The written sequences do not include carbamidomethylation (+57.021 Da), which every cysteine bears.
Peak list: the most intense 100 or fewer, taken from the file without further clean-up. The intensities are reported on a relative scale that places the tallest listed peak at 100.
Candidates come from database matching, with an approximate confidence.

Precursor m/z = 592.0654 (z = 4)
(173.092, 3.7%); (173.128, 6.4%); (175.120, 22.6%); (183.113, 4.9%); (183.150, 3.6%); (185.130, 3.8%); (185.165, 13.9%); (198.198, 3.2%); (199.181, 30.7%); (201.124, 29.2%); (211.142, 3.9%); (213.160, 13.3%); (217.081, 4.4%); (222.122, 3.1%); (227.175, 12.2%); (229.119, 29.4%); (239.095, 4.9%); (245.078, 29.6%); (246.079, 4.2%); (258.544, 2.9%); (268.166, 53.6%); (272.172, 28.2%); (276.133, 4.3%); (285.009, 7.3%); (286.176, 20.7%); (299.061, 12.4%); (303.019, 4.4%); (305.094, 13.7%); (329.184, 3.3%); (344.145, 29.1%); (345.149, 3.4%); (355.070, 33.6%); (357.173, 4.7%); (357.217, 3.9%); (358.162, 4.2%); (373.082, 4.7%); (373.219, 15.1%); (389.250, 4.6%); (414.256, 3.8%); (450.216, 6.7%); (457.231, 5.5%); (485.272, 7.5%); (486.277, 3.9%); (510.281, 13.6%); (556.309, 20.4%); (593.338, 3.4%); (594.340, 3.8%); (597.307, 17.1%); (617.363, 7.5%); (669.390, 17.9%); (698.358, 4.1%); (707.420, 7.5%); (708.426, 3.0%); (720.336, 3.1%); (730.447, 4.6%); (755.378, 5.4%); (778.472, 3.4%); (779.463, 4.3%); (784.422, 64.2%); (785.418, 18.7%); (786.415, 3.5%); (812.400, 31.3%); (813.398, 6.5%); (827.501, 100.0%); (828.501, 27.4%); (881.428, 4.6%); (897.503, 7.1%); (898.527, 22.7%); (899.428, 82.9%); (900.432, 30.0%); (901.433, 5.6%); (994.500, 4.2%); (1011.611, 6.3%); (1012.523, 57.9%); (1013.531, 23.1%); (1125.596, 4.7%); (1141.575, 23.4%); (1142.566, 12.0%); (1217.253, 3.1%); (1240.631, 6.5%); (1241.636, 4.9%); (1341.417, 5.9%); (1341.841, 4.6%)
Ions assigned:
173.13 internal LS-CO
175.12 y1
183.11 b2-NH3
185.13 internal AL
185.17 internal VI-CO
199.18 internal IL-CO
201.12 internal LS
213.16 internal VI
217.08 internal DE-CO
227.18 internal IL
229.12 internal LD
245.08 internal DE
246.08 internal DE iso1
272.17 y2
344.15 internal DID
345.15 internal DID iso1
358.16 internal IDE
373.22 y3
450.22 y9^2
457.23 internal LDID
485.27 b5
486.28 b5 iso1
510.28 y4
556.31 b6
597.31 y5
669.39 b7
698.36 y6
755.38 y7
784.42 b8
785.42 b8 iso1
786.42 b8 iso2
812.40 y8
813.40 y8 iso1
881.43 y9-H2O
897.50 b9
899.43 y9
900.43 y9 iso1
901.43 y9 iso2
994.50 y10-H2O
1012.52 b10
1013.53 b10 iso1
1125.60 y11
1141.58 b11
1240.63 b12
1241.64 b12 iso1
Proposed peptide: KAGLDALDIDEVILSGGTSHTPR (99%)
Monoisotopic mass: 2364.2285 Da | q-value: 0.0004 | Species: Sordaria macrospora | Precursor neutral mass: 2364.232 Da | Stretches of unproven order: K1-D5

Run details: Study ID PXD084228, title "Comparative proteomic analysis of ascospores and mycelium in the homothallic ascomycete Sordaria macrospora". Origin (species): Sordaria macrospora. Conditions of this sample: genotype: wild type; medium: SWG medium. Enzyme used for proteolysis: trypsin. MS instrument: Q Exactive HF | fragmentation: HCD.